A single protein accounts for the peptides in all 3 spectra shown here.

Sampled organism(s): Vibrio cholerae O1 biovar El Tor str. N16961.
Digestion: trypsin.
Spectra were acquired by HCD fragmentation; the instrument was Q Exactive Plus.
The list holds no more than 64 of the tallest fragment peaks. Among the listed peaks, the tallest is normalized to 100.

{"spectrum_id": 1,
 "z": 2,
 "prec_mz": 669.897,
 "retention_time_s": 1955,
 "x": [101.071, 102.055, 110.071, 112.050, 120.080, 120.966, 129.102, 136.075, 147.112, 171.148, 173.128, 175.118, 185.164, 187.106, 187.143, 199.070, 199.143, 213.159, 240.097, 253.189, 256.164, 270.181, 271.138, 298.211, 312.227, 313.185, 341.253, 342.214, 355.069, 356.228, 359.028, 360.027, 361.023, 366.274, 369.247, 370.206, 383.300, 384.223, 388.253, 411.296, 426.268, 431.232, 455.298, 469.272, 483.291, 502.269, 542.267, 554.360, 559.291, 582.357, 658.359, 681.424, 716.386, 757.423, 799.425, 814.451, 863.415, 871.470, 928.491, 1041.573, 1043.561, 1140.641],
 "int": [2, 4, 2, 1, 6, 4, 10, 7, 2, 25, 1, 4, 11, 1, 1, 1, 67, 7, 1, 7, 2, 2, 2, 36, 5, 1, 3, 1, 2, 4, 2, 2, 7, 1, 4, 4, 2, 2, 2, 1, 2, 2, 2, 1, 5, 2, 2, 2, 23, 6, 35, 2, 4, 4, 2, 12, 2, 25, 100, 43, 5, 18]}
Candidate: VVVLGGGVVGANAAR, 99%
Fragment assignments:
mz,ion
175.118,y1
431.232,y4
502.269,y5
559.291,y6
658.359,y7
757.423,y8
814.451,y9
871.470,y10
928.491,y11
1041.573,y12
1140.641,y13
199.143,b2
298.211,b3
411.296,b4
582.357,b7
681.424,b8
542.267,y6-NH3
171.148,a2
383.300,a4
554.360,a7
185.164,internal VL-CO
213.159,internal VL
256.164,internal GVV
270.181,internal VLG
271.138,internal GGGV
312.227,internal VVL
313.185,internal GGVV
369.247,internal VVLG

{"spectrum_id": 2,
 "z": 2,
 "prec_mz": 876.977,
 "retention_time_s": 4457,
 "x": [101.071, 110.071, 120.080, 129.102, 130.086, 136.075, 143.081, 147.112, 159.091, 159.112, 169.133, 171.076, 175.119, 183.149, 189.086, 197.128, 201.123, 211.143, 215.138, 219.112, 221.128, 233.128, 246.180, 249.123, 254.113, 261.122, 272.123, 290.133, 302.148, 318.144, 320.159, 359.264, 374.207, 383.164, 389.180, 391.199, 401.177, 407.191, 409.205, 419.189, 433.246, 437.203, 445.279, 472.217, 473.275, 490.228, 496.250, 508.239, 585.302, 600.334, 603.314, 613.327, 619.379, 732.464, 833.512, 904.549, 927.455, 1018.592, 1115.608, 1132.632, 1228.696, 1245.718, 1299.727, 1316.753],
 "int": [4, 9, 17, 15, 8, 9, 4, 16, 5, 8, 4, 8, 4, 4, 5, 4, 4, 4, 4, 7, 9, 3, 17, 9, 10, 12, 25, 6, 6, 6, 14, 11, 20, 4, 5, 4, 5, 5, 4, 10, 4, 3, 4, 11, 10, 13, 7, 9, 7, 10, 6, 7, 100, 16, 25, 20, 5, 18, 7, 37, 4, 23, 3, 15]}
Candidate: TSTFALNNATLPYIVK, 99%
Fragment assignments:
mz,ion
147.112,y1
246.180,y2
359.264,y3
619.379,y5
732.464,y6
833.512,y7
904.549,y8
1018.592,y9
1132.632,y10
1245.718,y11
1316.753,y12
189.086,b2
290.133,b3
437.203,b4
508.239,b5
129.102,y1-H2O
130.086,y1-NH3
1115.608,y10-NH3
1228.696,y11-NH3
1299.727,y12-NH3
171.076,b2-H2O
272.123,b3-H2O
419.189,b4-H2O
490.228,b5-H2O
603.314,b6-H2O
409.205,a4
183.149,internal LP-CO
197.128,internal TL-H2O
211.143,internal LP
215.138,internal TL
219.112,internal FA
221.128,internal TF-CO
233.128,internal PY-CO
249.123,internal TF
261.122,internal PY
302.148,internal TFA-H2O
320.159,internal TFA
374.207,internal LPY
401.177,internal NNAT
407.191,internal STFA
433.246,internal TFAL
473.275,internal PYIV
120.080,Imm-F
136.075,Imm-Y

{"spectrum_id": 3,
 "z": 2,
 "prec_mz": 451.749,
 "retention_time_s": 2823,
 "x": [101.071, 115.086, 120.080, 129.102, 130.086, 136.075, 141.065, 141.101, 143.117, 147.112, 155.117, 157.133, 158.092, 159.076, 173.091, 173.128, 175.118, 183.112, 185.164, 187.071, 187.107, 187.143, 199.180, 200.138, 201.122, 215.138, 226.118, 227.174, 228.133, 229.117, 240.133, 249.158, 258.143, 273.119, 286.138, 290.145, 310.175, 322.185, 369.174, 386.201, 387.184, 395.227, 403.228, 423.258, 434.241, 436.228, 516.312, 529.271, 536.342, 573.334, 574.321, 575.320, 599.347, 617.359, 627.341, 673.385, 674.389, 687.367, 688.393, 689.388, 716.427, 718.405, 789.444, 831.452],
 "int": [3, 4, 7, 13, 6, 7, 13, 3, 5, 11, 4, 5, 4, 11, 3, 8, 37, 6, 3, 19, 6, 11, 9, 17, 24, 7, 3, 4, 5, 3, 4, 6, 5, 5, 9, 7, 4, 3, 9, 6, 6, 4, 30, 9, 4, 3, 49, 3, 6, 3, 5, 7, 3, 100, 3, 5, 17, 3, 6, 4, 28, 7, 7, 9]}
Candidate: ADVTILDR, 99%
Fragment assignments:
mz,ion
175.118,y1
290.145,y2
403.228,y3
516.312,y4
617.359,y5
716.427,y6
831.452,y7
187.071,b2
286.138,b3
387.184,b4
158.092,y1-NH3
273.119,y2-NH3
386.201,y3-NH3
599.347,y5-H2O
369.174,b4-H2O
159.076,a2
258.143,a3
173.128,internal VT-CO
183.112,internal VT-H2O
187.143,internal TI-CO
199.180,internal IL-CO
201.122,internal VT
215.138,internal TI
227.174,internal IL
229.117,internal LD

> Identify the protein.
Alanine dehydrogenase (VC_1905, Q9KQU3).

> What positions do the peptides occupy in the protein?
VVVLGGGVVGANAAR (171-185), ADVTILDR (192-199), TSTFALNNATLPYIVK (308-323).

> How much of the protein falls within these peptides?
That is 39 of 374 residues, so 10%.